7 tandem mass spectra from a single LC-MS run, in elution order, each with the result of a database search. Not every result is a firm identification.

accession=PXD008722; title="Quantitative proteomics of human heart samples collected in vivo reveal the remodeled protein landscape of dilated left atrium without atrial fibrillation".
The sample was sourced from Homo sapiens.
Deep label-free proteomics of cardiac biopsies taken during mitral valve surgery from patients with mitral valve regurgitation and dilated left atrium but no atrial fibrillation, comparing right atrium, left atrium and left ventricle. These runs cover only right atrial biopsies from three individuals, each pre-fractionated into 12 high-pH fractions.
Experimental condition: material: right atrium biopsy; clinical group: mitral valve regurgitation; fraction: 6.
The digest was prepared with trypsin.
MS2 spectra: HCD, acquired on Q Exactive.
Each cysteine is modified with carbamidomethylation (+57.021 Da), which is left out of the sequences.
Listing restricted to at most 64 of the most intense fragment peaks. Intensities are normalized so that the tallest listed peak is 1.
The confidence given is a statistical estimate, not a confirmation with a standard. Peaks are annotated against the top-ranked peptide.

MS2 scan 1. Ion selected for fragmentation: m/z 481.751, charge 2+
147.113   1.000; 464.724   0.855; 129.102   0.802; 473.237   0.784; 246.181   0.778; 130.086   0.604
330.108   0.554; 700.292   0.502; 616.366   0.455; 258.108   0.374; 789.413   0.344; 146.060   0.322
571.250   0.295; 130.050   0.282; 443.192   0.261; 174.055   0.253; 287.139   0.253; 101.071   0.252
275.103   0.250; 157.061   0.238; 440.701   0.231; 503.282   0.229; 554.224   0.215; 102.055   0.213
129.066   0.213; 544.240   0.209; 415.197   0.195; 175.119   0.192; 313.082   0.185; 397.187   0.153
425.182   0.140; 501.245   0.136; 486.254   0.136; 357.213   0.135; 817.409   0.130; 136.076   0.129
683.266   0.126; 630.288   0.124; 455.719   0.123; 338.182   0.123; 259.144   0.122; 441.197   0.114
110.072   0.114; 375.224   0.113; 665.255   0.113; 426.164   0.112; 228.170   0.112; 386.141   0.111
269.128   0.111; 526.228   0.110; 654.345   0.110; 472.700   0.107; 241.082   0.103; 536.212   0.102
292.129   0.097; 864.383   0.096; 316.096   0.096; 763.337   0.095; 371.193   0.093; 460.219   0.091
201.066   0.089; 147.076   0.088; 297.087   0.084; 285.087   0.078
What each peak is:
147.113  y1
246.181  y2
375.224  y3
503.282  y4
616.366  y5
460.219  b3
129.102  y1-H2O
130.086  y1-NH3
228.170  y2-H2O
357.213  y3-H2O
486.254  y4-NH3
817.409  y6-NH3
330.108  b2-NH3
443.192  b3-NH3
571.250  b4-NH3
700.292  b5-NH3
101.071  a1
473.237  parent-NH3²⁺
258.108  internal QE
371.193  internal LQE
102.055  immonium E
Top hit: QW[+31.9898]LQEVK
Confidence: probable, 90%

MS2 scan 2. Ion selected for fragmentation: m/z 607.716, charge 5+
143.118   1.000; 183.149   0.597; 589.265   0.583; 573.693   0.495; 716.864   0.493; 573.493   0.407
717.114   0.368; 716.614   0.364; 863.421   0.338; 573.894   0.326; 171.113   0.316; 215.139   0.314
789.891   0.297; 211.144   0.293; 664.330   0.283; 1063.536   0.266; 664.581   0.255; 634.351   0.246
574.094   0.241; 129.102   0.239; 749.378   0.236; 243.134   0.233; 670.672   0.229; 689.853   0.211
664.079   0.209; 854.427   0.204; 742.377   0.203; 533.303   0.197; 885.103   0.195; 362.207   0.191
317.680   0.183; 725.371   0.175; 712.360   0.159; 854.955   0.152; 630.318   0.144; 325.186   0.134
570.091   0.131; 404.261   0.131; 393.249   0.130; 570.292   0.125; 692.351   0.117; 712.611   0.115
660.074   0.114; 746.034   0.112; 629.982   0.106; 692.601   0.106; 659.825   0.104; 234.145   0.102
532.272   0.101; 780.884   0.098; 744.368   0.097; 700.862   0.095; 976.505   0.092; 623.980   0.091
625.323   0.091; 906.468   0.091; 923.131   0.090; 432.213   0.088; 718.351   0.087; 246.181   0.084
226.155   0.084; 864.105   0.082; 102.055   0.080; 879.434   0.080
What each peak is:
404.261  y3
533.303  y4
634.351  y5
317.680  y5²⁺
749.378  y6
863.421  y7
432.213  y7²⁺
976.505  y8
1063.536  y9
532.272  y9²⁺
625.323  y11²⁺
742.377  y13²⁺
854.955  y15²⁺
670.672  y18³⁺
885.103  y24³⁺
573.493  y26⁵⁺
171.113  b2
129.102  y1-H2O
143.118  a2
325.186  internal PLN
102.055  immonium E
573.693  y26⁵⁺ M+1
573.894  y26⁵⁺ M+2
574.094  y26⁵⁺ M+3
Top hit: AVPLNASKQDGPM[+15.9949]PKPHSVSLNDTETRK at M+1
Confidence: probable, 85%

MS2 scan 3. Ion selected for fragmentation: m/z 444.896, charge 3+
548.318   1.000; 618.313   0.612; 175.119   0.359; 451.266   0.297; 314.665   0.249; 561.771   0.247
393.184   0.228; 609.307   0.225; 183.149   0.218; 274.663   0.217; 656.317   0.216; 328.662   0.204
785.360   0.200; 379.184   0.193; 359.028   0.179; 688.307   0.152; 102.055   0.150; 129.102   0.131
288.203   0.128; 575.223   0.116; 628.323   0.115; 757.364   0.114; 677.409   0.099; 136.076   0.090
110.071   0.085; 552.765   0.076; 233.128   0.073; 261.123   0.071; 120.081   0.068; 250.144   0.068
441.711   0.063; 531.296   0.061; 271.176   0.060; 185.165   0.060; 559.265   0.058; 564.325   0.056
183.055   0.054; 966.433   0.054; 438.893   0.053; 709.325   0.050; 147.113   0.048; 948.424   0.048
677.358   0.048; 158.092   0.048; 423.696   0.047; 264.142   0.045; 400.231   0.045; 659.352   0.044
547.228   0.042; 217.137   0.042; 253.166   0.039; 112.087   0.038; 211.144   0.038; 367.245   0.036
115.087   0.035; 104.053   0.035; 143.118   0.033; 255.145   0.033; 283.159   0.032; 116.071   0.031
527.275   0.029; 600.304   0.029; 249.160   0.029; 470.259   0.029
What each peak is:
175.119  y1
288.203  y2
451.266  y3
548.318  y4
274.663  y4²⁺
677.358  y5
966.433  y7
561.771  y8²⁺
618.313  y9²⁺
211.144  b2
367.245  b3
527.275  b4
264.142  b4²⁺
656.317  b5
328.662  b5²⁺
785.360  b6
393.184  b6²⁺
441.711  b7²⁺
158.092  y1-NH3
271.176  y2-NH3
531.296  y4-NH3
659.352  y5-H2O
948.424  y7-H2O
552.765  y8-H2O²⁺
609.307  y9-H2O²⁺
183.149  a2
628.323  a5
757.364  a6
438.893  parent-H2O³⁺
233.128  internal PY-CO
261.123  internal PY
559.265  internal IRCE
575.223  internal RCEE
102.055  immonium E
112.087  immonium R-NH3
136.076  immonium Y
Top hit: PIRCEEPYLR
Confidence: confident, 99%

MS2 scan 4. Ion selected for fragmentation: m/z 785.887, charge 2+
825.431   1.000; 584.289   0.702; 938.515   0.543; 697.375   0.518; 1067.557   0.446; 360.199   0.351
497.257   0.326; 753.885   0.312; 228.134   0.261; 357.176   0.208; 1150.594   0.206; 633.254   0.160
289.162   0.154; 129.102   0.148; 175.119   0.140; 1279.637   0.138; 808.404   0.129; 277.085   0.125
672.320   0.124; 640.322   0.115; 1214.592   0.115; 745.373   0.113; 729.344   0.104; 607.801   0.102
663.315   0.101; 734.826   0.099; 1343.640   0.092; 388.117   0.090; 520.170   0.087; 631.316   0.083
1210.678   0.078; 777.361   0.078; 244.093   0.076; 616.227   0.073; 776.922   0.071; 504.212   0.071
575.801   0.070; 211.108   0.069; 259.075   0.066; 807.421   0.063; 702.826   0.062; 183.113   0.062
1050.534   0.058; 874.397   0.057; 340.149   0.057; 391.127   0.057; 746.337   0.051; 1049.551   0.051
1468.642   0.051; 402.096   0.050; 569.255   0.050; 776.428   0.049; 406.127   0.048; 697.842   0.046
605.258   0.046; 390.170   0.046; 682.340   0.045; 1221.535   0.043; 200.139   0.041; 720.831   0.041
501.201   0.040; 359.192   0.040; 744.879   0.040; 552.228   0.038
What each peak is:
175.119  y1
289.162  y2
360.199  y3
497.257  y4
584.289  y5
697.375  y6
825.431  y7
938.515  y8
1067.557  y9
1214.592  y10
607.801  y10²⁺
1343.640  y11
672.320  y11²⁺
729.344  y12²⁺
228.134  b2
357.176  b3
504.212  b4
633.254  b5
746.337  b6
874.397  b7
807.421  y7-H2O
808.404  y7-NH3
1049.551  y9-H2O
1050.534  y9-NH3
1150.594  y10-CH4SO
575.801  y10-CH4SO²⁺
1279.637  y11-CH4SO
640.322  y11-CH4SO²⁺
663.315  y11-H2O²⁺
720.831  y12-NH3²⁺
211.108  b2-NH3
340.149  b3-NH3
569.255  b5-CH4SO
616.227  b5-NH3
682.340  b6-CH4SO
200.139  a2
605.258  a5
753.885  parent-CH4SO²⁺
244.093  internal NE
259.075  internal EM[+15.9949]-H2O
277.085  internal EM[+15.9949]
388.117  internal EM[+15.9949]E-H2O
390.170  internal M[+15.9949]EI
391.127  internal NEM[+15.9949]
406.127  internal EM[+15.9949]E
520.170  internal NEM[+15.9949]E
Top hit: LNEM[+15.9949]EIQLSHANR
Confidence: confident, 99%

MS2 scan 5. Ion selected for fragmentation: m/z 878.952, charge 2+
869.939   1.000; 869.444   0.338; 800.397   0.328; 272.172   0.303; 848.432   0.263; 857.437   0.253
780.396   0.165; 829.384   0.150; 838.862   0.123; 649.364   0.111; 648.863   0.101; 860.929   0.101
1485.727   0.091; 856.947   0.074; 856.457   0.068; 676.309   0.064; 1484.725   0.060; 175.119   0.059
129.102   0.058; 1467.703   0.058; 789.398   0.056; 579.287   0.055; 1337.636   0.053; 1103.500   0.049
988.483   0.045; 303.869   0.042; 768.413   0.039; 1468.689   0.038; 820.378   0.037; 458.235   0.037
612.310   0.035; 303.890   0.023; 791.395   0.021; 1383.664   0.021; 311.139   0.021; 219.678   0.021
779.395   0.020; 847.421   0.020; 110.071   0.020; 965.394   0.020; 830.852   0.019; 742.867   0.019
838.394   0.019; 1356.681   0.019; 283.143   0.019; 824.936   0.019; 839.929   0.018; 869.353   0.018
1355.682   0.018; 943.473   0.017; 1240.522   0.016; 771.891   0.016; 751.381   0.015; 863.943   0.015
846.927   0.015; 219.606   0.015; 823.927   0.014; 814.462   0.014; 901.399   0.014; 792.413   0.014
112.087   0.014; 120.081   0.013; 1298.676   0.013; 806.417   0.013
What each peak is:
175.119  y1
272.172  y2
458.235  y4
768.413  y7
311.139  b2
988.483  b8
1355.682  b12
1484.725  b13
742.867  b13²⁺
791.395  b14²⁺
751.381  y7-NH3
1467.703  b13-NH3
283.143  a2
869.444  parent-H2O²⁺
869.939  parent-NH3²⁺
112.087  immonium R-NH3
120.081  immonium F
1356.681  b12 M+1
1485.727  b13 M+1
Top hit: YFFTSVSRPGRGEPR at M+1
Confidence: likely, 80%

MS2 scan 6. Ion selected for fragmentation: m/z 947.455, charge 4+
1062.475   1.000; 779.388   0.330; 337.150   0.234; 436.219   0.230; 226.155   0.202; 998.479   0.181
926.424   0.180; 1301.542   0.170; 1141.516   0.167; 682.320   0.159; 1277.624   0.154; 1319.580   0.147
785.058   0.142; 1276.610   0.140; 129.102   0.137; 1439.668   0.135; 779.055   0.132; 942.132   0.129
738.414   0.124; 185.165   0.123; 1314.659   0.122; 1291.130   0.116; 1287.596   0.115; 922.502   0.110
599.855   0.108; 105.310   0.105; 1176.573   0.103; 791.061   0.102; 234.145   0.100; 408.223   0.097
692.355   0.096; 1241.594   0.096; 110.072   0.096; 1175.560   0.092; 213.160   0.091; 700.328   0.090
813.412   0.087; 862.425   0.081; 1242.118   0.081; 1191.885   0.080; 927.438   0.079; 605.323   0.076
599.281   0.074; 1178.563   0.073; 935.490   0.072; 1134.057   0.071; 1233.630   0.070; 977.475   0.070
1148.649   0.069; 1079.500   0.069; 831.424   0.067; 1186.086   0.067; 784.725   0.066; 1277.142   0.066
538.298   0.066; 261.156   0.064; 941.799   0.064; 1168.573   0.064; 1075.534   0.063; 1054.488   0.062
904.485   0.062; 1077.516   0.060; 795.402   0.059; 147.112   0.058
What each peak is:
147.112  y1
234.145  y2
605.323  y6
692.355  y7
779.388  y8
926.424  y9
1054.488  y10
1141.516  y11
1301.542  y12
213.160  b2
538.298  b5
738.414  b7
922.502  b9
1242.118  b24²⁺
129.102  y1-H2O
862.425  y9-CH4SO
1077.516  y11-CH4SO
904.485  b9-H2O
1176.573  b23-H2O²⁺
1233.630  b24-NH3²⁺
185.165  a2
110.072  immonium H
Top hit: IVTHSLSPSPKPFTSSFHGSSSTICSQM[+15.9949]SSSGNLSK at M+3
Confidence: probable, 90%

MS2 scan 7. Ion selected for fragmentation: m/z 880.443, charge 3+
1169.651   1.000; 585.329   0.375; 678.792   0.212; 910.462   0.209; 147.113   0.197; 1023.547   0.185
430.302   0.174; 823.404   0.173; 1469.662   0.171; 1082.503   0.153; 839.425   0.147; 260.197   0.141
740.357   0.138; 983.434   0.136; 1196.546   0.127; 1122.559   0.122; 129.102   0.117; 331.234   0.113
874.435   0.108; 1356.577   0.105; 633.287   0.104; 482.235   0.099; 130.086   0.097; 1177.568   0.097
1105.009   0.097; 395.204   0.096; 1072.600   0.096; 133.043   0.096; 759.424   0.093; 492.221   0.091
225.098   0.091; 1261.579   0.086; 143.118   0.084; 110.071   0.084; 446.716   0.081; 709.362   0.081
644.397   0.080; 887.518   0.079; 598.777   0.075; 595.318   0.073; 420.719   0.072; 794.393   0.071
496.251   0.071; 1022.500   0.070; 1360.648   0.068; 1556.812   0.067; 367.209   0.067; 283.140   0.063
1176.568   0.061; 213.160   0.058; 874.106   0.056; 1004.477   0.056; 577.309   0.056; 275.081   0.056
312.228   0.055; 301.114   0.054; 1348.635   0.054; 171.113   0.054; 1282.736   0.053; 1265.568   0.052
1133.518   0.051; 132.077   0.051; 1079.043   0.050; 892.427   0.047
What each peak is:
147.113  y1
260.197  y2
331.234  y3
430.302  y4
644.397  y6
759.424  y7
887.518  y8
1072.600  y10
1169.651  y11
585.329  y11²⁺
1282.736  y12
1556.812  y14
1022.500  y18²⁺
1079.043  y19²⁺
1122.559  y20²⁺
794.393  y21³⁺
171.113  b2
395.204  b4
482.235  b5
595.318  b6
709.362  b7
823.404  b8
983.434  b9
492.221  b9²⁺
1082.503  b10
1196.546  b11
598.777  b11²⁺
1356.577  b12
678.792  b12²⁺
1469.662  b13
1105.009  b20²⁺
129.102  y1-H2O
130.086  y1-NH3
577.309  b6-H2O
143.118  a2
367.209  a4
874.106  parent-H2O³⁺
874.435  parent-NH3³⁺
225.098  internal SH
275.081  internal NC
283.140  internal PGQ
110.071  immonium H
133.043  immonium C(cam)
Top hit: AVSHSLNNCVNCLPGQKDVDVALK at M+1
Confidence: confident, 99%